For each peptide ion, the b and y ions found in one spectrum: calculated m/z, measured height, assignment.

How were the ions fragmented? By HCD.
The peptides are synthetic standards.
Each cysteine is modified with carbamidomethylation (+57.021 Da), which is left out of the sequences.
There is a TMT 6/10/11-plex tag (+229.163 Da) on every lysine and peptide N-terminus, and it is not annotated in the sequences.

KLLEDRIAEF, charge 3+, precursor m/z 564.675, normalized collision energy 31
166.086: 429 [y1]
294.218: 429 [b1 2+]
350.760: 429 [b2 2+]
407.302: 429 [b3 2+]
471.823: 571 [b4 2+]
529.337: 1000 [b5 2+]
635.351: 715 [y5]
750.378: 571 [y6]
763.969: 143 [b9 2+]
879.421: 429 [y7]
992.505: 429 [y8]
1105.589: 429 [y9]

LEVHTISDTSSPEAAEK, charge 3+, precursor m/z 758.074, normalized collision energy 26
343.254: 61 [b1]
354.716: 545 [b4 2+]
376.276: 545 [y1]
405.240: 758 [b5 2+]
437.248: 182 [y6 2+]
461.782: 151 [b6 2+]
472.297: 394 [b2]
505.318: 485 [y2]
562.811: 424 [b8 2+]
571.365: 576 [b3]
576.355: 515 [y3]
613.335: 121 [b9 2+]
647.393: 576 [y4]
656.851: 30 [b10 2+]
708.424: 364 [b4]
748.893: 30 [b12 2+]
776.435: 303 [y5]
809.472: 182 [b5]
813.415: 30 [b13 2+]
873.488: 1000 [y6]
922.556: 121 [b6]
960.520: 212 [y7]
1009.588: 30 [b7]
1047.552: 182 [y8]
1124.615: 121 [b8]
1148.600: 91 [y9]
1225.663: 30 [b9]
1263.627: 30 [y10]
1350.659: 121 [y11]

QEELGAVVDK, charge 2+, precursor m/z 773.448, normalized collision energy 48
358.229: 1000 [b1]
376.276: 930 [y1]
487.271: 750 [b2]
491.303: 180 [y2]
590.371: 130 [y3]
616.314: 660 [b3]
689.440: 40 [y4]
729.398: 190 [b4]
760.477: 20 [y5]
786.419: 440 [b5]
817.498: 50 [y6]
857.457: 210 [b6]
930.582: 20 [y7]
956.525: 40 [b7]

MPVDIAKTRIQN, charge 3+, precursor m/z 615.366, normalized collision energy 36
133.061: 60 [y1]
261.119: 40 [y2]
361.211: 770 [b1]
374.203: 10 [y3]
494.809: 40 [y6 2+]
557.332: 70 [b3]
586.869: 1000 [y8 2+]
607.373: 300 [b7 2+]
631.352: 50 [y5]
644.383: 50 [y9 2+]
657.896: 90 [b8 2+]
672.359: 820 [b4]
693.917: 20 [y10 2+]
742.443: 830 [y11 2+]
785.443: 70 [b5]
792.489: 20 [b10 2+]
988.610: 20 [y6]
1059.647: 30 [y7]
1287.758: 10 [y9]

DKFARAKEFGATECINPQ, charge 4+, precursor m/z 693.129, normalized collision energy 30
147.076: 150 [y1]
244.129: 1000 [y2]
345.197: 20 [b1]
358.172: 40 [y3]
545.338: 20 [b8 3+]
670.729: 20 [b12 3+]
713.744: 80 [b13 3+]
767.087: 230 [b14 3+]
804.782: 150 [b15 3+]
842.796: 630 [b16 3+]
1070.112: 20 [b13 2+]
1150.127: 10 [b14 2+]

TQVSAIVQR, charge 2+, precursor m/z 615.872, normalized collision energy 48
175.119: 1000 [y1]
303.178: 140 [y2]
331.218: 360 [b1]
402.246: 100 [y3]
459.276: 570 [b2]
515.330: 40 [y4]
558.345: 260 [b3]
586.367: 50 [y5]
645.377: 540 [b4]
673.399: 100 [y6]
716.414: 470 [b5]
772.468: 50 [y7]
829.498: 90 [b6]
900.526: 40 [y8]
928.567: 10 [b7]

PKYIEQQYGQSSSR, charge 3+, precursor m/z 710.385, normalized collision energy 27
175.119: 180 [y1]
262.151: 50 [y2]
342.744: 200 [b2 2+]
349.183: 60 [y3]
424.276: 430 [b3 2+]
436.215: 110 [y4]
480.818: 790 [b4 2+]
520.741: 40 [y9 2+]
545.339: 870 [b5 2+]
564.274: 70 [y5]
609.368: 640 [b6 2+]
621.295: 420 [y6]
673.398: 1000 [b7 2+]
754.929: 550 [b8 2+]
784.358: 410 [y7]
847.469: 120 [b10 2+]
912.417: 190 [y8]
934.501: 50 [b12 2+]
978.017: 110 [b13 2+]
1040.476: 210 [y9]
1089.671: 60 [b5]
1169.518: 210 [y10]
1282.602: 50 [y11]

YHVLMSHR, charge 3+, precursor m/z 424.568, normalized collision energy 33
175.119: 658 [y1]
265.650: 447 [b2 2+]
312.178: 53 [y2]
315.184: 158 [b3 2+]
322.171: 26 [y5 2+]
371.726: 53 [b4 2+]
393.234: 395 [b1]
399.210: 290 [y3]
530.292: 1000 [b2]
629.361: 158 [b3]
643.334: 553 [y5]
742.403: 53 [y6]

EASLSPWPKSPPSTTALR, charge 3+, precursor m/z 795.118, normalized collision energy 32
175.119: 240 [y1]
288.203: 20 [y2]
359.213: 160 [b1]
421.740: 40 [y8 2+]
430.250: 100 [b2]
460.288: 20 [y4]
517.282: 130 [b3]
630.366: 200 [b4]
648.367: 10 [y6]
692.411: 1000 [y11 2+]
717.398: 480 [b5]
727.924: 320 [b9 2+]
745.420: 40 [y7]
771.440: 480 [b10 2+]
785.451: 160 [y12 2+]
814.451: 20 [b6]
833.978: 280 [y13 2+]
842.473: 300 [y8]
877.494: 100 [y14 2+]
912.009: 20 [b13 2+]
929.505: 160 [y9]
934.036: 40 [y15 2+]
962.533: 20 [b14 2+]
977.552: 40 [y16 2+]
1000.530: 190 [b7]
1013.057: 100 [b15 2+]
1048.575: 50 [b16 2+]
1105.117: 70 [b17 2+]
1286.763: 20 [y10]
1383.816: 90 [y11]

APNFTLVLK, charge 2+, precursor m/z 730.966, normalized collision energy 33
301.207: 1000 [b1]
376.276: 420 [y1]
489.360: 380 [y2]
512.303: 60 [b3]
580.866: 120 [y8 2+]
588.428: 210 [y3]
659.371: 70 [b4]
701.512: 120 [y4]
760.419: 110 [b5]
802.560: 140 [y5]
873.503: 100 [b6]
949.628: 80 [y6]
972.572: 170 [b7]
1063.671: 40 [y7]
1085.656: 80 [b8]
1160.724: 640 [y8]

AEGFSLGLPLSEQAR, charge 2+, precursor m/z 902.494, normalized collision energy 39
175.119: 630 [y1]
246.156: 140 [y2]
301.207: 660 [b1]
374.215: 480 [y3]
430.250: 690 [b2]
487.271: 400 [b3]
503.257: 90 [y4]
590.289: 140 [y5]
634.340: 410 [b4]
703.373: 150 [y6]
721.372: 500 [b5]
800.426: 630 [y7]
834.456: 240 [b6]
891.477: 1000 [b7]
913.510: 100 [y8]
970.532: 360 [y9]
1004.561: 610 [b8]
1083.616: 180 [y10]
1101.614: 20 [b9]
1170.648: 250 [y11]
1214.698: 60 [b10]
1301.730: 20 [b11]
1317.716: 80 [y12]
1374.738: 290 [y13]
1430.773: 20 [b12]
1503.780: 130 [y14]
1629.869: 50 [b14]

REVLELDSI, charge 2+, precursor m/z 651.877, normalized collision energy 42
132.102: 230 [y1]
219.134: 260 [y2]
334.161: 20 [y3]
364.237: 180 [b4 2+]
386.271: 90 [b1]
428.758: 930 [b5 2+]
485.300: 160 [b6 2+]
515.314: 80 [b2]
542.814: 1000 [b7 2+]
586.330: 60 [b8 2+]
614.382: 90 [b3]
727.466: 110 [b4]
856.509: 320 [b5]
969.593: 30 [b6]
1084.620: 150 [b7]
1171.652: 10 [b8]

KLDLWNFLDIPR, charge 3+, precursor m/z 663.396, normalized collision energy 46
175.119: 300 [y1]
272.172: 270 [y2]
294.218: 70 [b1 2+]
350.760: 40 [b2 2+]
385.256: 430 [y3]
408.273: 1000 [b3 2+]
464.815: 140 [b4 2+]
500.283: 50 [y4]
557.855: 90 [b5 2+]
587.428: 60 [b1]
613.367: 40 [y5]
614.876: 210 [b6 2+]
688.411: 30 [b7 2+]
700.512: 10 [b2]
760.435: 40 [y6]
802.466: 10 [b9 2+]
815.539: 150 [b3]
874.478: 50 [y7]
928.623: 30 [b4]
1060.557: 30 [y8]
1173.641: 40 [y9]
1228.745: 10 [b6]